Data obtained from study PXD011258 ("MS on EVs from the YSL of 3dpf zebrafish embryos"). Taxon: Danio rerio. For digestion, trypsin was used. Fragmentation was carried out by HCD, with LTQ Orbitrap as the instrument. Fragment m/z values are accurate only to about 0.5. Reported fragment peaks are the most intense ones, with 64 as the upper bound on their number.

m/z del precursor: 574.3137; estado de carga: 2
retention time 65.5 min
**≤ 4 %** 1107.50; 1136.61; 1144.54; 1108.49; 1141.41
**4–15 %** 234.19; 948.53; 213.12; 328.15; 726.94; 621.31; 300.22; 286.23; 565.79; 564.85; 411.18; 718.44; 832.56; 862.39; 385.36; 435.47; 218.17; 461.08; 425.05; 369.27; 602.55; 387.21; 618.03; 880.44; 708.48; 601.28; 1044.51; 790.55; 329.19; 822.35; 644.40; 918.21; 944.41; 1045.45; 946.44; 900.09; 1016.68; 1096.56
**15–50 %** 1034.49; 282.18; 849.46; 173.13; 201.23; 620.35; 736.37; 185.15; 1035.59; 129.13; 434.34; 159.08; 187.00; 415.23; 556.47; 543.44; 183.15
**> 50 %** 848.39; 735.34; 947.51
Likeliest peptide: LSVLDSVSEAK (confidence 99%)
Modified residues: none; Intensity explained: 62%; Cleavages seen: 7 of 10; Protein match: Stalled ribosome sensor GCN1 (gcn1, A0AC58G8S1); Measured neutral mass: 1146.613 Da; Order not fixed by the main ion series: S6-V7, S8-E9, A10-K11
Peak labels:
y1-H2O+	129.13
a2+	173.13
b2-H2O+	183.15
b2+	201.23
y2+	218.17
b3-H2O+	282.18
b3+	300.22
a4+	385.36
y8++	425.05
y4+	434.34
y6+	620.35
y6+ M+1	621.31
y7+	735.34
y7+ M+1	736.37
y8+	848.39
y8+ M+1	849.46
y9+	947.51
y9+ M+1	948.53
y10-H2O+	1016.68
y10+	1034.49
y10+ M+1	1035.59